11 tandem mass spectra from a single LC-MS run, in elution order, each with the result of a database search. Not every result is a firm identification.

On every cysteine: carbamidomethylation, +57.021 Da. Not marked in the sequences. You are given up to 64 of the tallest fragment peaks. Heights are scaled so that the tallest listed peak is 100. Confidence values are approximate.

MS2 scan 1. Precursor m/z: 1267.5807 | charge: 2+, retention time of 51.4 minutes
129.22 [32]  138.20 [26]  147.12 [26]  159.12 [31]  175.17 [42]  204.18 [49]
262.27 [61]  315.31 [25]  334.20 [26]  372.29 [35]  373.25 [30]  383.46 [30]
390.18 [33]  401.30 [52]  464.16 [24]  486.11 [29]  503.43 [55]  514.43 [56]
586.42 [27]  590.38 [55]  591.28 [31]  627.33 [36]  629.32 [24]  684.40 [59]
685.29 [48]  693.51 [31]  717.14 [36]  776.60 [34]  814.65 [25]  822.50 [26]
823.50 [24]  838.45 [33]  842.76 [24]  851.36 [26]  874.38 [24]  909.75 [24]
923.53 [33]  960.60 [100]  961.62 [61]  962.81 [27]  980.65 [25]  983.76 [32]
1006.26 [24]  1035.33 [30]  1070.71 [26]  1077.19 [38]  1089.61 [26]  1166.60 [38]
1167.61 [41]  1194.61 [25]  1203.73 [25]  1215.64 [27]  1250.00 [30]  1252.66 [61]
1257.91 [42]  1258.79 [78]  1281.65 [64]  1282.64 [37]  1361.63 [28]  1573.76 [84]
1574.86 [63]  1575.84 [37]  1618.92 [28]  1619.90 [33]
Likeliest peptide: FREFLETQDDYEPSWSLQDK at M+1 (98%)
Cleavages seen: 13 of 19
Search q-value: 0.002
Observed mass: 2533.147 Da (M+1 peak)
Peaks accounted for: 129.22 y1-H2O | 147.12 y1 | 159.12 Imm-W | 262.27 y2 | 390.18 y3 | 503.43 y4 | 590.38 y5 | 684.40 y11++ | 693.51 b5 | 776.60 y6 | 822.50 b6 | 923.53 b7 | 960.60 y8 | 961.62 y8 isotope | 1089.61 y9 | 1166.60 b9 | 1252.66 y10 | 1257.91 p-H2O++ | 1281.65 b10 | 1282.64 b10 isotope | 1573.76 b12 | 1574.86 b12 isotope

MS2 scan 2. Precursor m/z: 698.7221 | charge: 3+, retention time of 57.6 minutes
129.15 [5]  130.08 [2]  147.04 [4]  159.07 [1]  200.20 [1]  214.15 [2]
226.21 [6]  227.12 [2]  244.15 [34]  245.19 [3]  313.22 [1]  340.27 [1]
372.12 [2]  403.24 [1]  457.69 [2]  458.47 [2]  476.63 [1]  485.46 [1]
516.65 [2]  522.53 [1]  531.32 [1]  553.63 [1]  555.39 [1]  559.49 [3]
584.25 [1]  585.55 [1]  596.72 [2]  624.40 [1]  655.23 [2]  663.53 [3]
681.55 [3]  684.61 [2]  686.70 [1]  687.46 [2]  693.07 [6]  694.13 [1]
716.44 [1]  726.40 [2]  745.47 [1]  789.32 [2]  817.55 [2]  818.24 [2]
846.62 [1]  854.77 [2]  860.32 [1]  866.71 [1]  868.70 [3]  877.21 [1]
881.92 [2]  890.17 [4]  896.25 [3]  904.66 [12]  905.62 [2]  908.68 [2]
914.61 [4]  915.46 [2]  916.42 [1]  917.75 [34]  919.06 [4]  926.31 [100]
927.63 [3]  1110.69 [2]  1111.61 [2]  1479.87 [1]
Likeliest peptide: [+43.0058]-RGDVLAAWSGIRPLVTDPK (30%)
Observed mass: 2093.144 Da
Peaks accounted for: 147.04 y1 | 226.21 y2-H2O | 244.15 y2 | 559.49 y5 | 663.53 b12++ | 693.07 p-H2O+++ | 818.24 b15++ | 868.70 b16++ | 926.31 b17++

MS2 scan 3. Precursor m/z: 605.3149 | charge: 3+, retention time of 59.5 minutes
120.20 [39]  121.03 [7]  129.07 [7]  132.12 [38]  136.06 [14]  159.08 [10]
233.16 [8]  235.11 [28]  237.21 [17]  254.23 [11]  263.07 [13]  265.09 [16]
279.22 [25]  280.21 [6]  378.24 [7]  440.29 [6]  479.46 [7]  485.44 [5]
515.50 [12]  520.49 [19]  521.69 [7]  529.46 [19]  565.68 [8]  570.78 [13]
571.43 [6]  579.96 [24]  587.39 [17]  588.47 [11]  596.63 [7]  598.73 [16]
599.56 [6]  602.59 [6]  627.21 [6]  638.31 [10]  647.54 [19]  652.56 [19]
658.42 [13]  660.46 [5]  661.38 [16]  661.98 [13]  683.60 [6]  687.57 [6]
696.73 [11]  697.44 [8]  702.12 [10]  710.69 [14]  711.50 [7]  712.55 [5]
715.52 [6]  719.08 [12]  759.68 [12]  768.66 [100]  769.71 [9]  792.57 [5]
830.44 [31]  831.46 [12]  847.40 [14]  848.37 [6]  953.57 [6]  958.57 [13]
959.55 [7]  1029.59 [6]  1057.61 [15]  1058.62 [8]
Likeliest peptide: RPWFAGDKVTYVDFL (99%)
Cleavages seen: 12 of 14
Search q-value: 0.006
Observed mass: 1812.923 Da
Peaks accounted for: 120.20 Imm-F | 129.07 a1 | 132.12 y1 | 136.06 Imm-Y | 159.08 Imm-W | 237.21 b2-NH3 | 254.23 b2 | 279.22 y2 | 440.29 b3 | 520.49 b9-H2O++ | 529.46 b9++ | 579.96 b10++ | 587.39 b4 | 638.31 y5-H2O | 652.56 b11-H2O++ | 658.42 b5 | 661.38 b11++ | 697.44 b6-H2O | 702.12 b12-H2O++ | 715.52 b6 | 768.66 b13++ | 830.44 b7 | 831.46 b7 isotope | 958.57 b8 | 959.55 b8 isotope | 1057.61 b9 | 1058.62 b9 isotope

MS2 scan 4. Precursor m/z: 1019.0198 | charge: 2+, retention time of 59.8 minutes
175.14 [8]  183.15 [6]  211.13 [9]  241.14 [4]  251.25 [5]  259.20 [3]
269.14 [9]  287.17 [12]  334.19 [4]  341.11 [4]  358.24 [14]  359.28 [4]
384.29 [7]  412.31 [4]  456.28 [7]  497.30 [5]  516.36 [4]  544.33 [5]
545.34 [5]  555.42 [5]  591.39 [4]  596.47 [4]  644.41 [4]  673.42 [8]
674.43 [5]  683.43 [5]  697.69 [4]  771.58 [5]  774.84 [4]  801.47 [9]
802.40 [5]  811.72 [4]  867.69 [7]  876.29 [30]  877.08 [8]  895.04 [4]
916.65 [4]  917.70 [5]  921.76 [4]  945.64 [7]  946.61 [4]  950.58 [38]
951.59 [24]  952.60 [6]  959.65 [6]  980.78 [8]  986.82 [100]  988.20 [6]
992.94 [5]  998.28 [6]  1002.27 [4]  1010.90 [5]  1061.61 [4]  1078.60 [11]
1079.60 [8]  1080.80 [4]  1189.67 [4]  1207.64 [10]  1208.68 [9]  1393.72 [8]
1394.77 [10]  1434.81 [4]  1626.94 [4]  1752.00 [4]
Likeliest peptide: [+43.0058]-GSVPLFWEQPGLQVGSHR (85%)
Cleavages seen: 11 of 17
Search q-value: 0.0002
Observed mass: 2036.025 Da
Peaks accounted for: 175.14 y1 | 259.20 a3 | 269.14 b3-H2O | 287.17 b3 | 384.29 b4 | 456.28 y4 | 497.30 b5 | 555.42 y5 | 644.41 b6 | 683.43 y6 | 876.29 y15++ | 950.58 y9 | 951.59 y9 isotope | 1061.61 y10-NH3 | 1078.60 y10 | 1079.60 y10 isotope | 1189.67 y11-H2O | 1207.64 y11 | 1208.68 y11 isotope | 1393.72 y12

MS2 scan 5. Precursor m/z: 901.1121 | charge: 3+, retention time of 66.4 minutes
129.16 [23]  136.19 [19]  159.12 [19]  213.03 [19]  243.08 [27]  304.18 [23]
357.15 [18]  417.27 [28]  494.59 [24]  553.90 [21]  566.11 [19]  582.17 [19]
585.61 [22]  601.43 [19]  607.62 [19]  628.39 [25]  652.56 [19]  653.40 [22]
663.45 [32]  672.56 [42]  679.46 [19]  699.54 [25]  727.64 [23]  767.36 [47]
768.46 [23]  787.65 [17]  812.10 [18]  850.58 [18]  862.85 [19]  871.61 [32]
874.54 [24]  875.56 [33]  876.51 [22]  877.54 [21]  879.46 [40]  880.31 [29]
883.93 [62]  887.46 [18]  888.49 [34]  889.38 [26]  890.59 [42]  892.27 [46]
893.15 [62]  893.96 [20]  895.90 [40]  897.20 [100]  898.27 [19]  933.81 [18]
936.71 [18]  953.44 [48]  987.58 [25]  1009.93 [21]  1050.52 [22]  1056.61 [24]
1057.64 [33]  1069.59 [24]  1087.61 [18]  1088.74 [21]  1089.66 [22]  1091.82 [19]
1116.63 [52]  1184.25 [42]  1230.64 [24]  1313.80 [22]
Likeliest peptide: no peptide assigned
Observed mass: 2700.314 Da

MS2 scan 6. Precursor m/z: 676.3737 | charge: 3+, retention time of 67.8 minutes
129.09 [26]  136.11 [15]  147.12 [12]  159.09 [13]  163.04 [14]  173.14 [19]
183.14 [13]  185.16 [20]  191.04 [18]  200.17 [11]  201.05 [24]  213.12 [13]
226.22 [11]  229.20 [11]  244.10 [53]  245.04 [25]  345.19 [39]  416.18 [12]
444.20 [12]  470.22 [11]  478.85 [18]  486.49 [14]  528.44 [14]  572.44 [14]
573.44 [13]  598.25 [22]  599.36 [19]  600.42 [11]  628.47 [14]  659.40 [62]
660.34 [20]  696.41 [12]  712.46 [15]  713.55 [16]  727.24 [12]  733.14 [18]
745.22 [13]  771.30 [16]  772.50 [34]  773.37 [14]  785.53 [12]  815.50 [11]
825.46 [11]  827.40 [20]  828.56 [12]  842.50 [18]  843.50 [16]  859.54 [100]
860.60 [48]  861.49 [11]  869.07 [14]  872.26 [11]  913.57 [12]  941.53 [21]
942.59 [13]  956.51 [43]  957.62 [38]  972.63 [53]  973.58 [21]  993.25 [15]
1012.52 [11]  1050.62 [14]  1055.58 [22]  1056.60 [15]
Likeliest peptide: unknown
Observed mass: 2026.099 Da

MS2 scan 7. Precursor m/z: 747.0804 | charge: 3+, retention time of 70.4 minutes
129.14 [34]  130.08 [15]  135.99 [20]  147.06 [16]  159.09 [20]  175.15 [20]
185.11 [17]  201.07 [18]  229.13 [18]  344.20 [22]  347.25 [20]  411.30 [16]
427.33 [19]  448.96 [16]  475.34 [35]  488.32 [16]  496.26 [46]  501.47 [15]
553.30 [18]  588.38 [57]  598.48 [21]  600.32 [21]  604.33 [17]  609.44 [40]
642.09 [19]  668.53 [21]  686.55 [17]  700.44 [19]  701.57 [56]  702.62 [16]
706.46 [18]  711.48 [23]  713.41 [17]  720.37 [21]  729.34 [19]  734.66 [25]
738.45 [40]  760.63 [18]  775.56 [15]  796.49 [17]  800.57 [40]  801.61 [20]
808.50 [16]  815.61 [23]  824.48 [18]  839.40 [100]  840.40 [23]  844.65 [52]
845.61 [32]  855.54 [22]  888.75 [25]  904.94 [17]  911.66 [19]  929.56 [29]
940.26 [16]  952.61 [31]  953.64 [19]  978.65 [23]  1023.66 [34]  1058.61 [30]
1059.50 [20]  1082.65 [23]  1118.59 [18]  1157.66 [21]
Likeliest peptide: none found
Observed mass: 2238.219 Da

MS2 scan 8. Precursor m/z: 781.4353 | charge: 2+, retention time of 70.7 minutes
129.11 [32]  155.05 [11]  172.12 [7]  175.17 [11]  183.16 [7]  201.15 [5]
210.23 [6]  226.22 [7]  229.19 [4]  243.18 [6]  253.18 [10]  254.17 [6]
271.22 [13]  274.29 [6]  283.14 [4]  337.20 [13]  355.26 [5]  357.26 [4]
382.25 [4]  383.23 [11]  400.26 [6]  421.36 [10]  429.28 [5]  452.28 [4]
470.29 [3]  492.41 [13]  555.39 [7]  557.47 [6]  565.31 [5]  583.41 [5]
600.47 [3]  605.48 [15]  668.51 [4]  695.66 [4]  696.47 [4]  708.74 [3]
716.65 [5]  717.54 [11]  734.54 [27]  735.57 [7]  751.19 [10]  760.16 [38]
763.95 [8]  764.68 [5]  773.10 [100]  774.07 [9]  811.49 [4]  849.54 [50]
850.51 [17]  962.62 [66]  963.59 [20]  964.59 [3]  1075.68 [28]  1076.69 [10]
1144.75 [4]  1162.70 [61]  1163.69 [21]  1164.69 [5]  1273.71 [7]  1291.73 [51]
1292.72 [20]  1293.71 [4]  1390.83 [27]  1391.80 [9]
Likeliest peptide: [+43.0058]-KVESLLDELAFVR (90%)
Cleavages seen: 12 of 12
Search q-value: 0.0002
Observed mass: 1560.856 Da
Peaks accounted for: 172.12 b1 | 175.17 y1 | 243.18 a2 | 253.18 b2-H2O | 271.22 b2 | 274.29 y2 | 357.26 b6++ | 382.25 b3-H2O | 383.23 b3-NH3 | 400.26 b3 | 421.36 y3 | 470.29 b4-NH3 | 492.41 y4 | 583.41 b5-NH3 | 600.47 b5 | 605.48 y5 | 696.47 b6-NH3 | 717.54 y6-NH3 | 734.54 y6 | 735.57 y6 isotope | 811.49 b7-NH3 | 849.54 y7 | 850.51 y7 isotope | 962.62 y8 | 963.59 y8 isotope | 1075.68 y9 | 1076.69 y9 isotope | 1144.75 y10-H2O | 1162.70 y10 | 1163.69 y10 isotope | 1273.71 y11-H2O | 1291.73 y11 | 1292.72 y11 isotope | 1390.83 y12 | 1391.80 y12 isotope

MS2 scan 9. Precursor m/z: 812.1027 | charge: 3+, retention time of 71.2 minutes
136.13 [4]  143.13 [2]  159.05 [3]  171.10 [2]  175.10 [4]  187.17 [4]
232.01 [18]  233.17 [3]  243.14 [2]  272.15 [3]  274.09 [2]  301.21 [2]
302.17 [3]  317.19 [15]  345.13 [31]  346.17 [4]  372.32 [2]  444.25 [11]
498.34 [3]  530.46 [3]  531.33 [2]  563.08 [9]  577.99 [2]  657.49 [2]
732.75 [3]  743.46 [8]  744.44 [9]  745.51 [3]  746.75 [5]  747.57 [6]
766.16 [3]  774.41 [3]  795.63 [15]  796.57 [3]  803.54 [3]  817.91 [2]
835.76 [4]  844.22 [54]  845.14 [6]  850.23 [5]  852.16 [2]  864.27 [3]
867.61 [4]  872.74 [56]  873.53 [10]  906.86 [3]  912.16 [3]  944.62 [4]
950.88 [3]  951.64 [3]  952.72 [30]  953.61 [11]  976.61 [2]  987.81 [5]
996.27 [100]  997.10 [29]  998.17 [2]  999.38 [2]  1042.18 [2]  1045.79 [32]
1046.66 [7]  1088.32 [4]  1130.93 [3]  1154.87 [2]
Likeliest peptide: [+43.0058]-MGLVSCGPPPQLPLAQIFGRPR (80%)
Observed mass: 2433.286 Da
Peaks accounted for: 232.01 b2 | 243.14 y4++ | 272.15 y2 | 317.19 a3 | 345.13 b3 | 444.25 b4 | 563.08 y15+++ | 795.63 y14++ | 844.22 y15++ | 872.74 y16++ | 873.53 y7 | 944.62 y8 | 952.72 y17++ | 996.27 y18++ | 1045.79 y19++

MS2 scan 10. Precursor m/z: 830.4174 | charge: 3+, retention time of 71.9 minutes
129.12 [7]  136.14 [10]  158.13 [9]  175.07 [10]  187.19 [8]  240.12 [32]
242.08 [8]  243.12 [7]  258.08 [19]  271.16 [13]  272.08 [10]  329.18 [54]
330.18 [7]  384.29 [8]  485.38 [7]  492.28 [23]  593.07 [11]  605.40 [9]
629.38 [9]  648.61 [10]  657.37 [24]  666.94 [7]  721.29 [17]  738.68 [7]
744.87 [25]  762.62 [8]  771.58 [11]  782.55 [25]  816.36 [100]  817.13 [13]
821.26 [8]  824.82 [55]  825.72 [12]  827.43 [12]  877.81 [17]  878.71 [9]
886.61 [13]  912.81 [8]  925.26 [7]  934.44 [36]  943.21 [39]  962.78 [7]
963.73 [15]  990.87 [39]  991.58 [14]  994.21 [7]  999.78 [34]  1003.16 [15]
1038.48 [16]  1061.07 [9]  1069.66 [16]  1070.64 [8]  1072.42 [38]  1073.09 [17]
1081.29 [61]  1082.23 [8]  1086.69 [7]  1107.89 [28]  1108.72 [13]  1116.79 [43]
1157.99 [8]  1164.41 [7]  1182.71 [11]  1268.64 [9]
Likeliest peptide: [+43.0058]-TLAYIITELDEREREEFYR (85%)
Cleavages seen: 11 of 18
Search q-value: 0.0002
Observed mass: 2488.230 Da
Peaks accounted for: 136.14 Imm-Y | 158.13 y1-NH3 | 175.07 y1 | 240.12 b2-H2O | 258.08 b2 | 329.18 b3 | 485.38 y3 | 492.28 b4 | 593.07 y8++ | 605.40 b5 | 657.37 y9++ | 666.94 y15+++ | 721.29 y16+++ | 744.87 y17+++ | 771.58 y11++ | 782.55 y18+++ | 824.82 p-H2O+++ | 886.61 y13++ | 943.21 y14++ | 994.21 b16-H2O++ | 999.78 y15++ | 1003.16 b16++ | 1081.29 y16++ | 1116.79 y17++ | 1157.99 b18++

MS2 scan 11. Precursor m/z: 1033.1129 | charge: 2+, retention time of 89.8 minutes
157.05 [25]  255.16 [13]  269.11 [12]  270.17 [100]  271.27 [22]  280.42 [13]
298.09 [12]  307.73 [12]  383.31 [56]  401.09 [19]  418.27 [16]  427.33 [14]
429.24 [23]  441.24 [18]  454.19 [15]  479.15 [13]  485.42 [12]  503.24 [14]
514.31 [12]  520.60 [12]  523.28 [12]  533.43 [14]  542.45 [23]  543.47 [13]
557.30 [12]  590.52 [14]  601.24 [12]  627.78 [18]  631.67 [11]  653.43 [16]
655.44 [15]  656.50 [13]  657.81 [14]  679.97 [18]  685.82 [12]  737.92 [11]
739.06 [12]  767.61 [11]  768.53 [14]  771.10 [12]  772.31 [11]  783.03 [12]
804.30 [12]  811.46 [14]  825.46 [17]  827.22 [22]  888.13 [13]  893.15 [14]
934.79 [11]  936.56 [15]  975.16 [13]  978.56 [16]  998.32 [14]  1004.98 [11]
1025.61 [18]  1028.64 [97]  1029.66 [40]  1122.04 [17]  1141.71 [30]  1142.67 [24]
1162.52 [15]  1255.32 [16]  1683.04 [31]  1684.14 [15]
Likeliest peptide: [+43.0058]-IILPSLMLLPLTWLSSPK (40%)
Observed mass: 2064.211 Da
Peaks accounted for: 157.05 b1 | 270.17 b2 | 383.31 b3 | 418.27 y4 | 514.31 y5-NH3 | 811.46 b7 | 1028.64 y9 | 1029.66 y9 isotope | 1141.71 y10 | 1142.67 y10 isotope | 1683.04 y15 | 1684.14 y15 isotope

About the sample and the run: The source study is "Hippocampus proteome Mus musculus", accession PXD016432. Origin (species): Mus musculus. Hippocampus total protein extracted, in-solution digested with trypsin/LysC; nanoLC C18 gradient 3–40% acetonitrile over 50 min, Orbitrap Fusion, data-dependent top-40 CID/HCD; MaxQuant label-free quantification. Protein cleavage by trypsin. The instrument in this experiment was Orbitrap Fusion ETD; ions were fragmented by HCD. MS2 resolution: low (0.5 m/z tolerance).